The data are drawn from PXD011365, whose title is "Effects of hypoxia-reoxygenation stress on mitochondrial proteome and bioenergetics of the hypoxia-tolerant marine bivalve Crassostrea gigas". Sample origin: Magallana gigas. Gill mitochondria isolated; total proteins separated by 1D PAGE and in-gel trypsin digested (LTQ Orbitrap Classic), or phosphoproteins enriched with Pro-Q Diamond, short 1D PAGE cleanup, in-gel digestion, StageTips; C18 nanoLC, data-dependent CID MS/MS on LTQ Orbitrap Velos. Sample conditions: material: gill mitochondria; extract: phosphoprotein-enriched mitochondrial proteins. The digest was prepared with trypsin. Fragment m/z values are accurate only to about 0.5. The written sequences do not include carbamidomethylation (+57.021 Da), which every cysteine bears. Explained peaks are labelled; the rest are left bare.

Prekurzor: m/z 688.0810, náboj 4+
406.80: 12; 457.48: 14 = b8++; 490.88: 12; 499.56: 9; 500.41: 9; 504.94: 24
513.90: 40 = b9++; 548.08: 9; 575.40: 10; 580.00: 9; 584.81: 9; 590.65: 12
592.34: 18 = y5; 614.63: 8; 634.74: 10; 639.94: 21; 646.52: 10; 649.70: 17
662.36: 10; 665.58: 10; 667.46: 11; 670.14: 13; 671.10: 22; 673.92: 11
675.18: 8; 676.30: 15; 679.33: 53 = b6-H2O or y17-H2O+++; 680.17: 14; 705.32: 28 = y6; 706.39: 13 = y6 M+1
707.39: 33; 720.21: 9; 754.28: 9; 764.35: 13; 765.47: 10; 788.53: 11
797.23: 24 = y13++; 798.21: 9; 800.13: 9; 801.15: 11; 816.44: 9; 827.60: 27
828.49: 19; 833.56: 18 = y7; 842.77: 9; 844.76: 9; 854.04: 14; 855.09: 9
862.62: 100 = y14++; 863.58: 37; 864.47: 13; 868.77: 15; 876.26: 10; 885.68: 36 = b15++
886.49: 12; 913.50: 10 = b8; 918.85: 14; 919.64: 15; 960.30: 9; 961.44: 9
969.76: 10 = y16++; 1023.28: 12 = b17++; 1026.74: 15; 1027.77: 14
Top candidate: SHAHTYDTIMNKIEQFQLNEMAK
Match confidence: 0.99
Elemental formula: C119H185N33O38S2 | Intensity explained: 36% | Bond coverage: 8 of 22 | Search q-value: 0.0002 | Neutral mass: 2748.295 Da | Residues whose order the peaks leave open: S1-D7, N11-Q15, N19-K23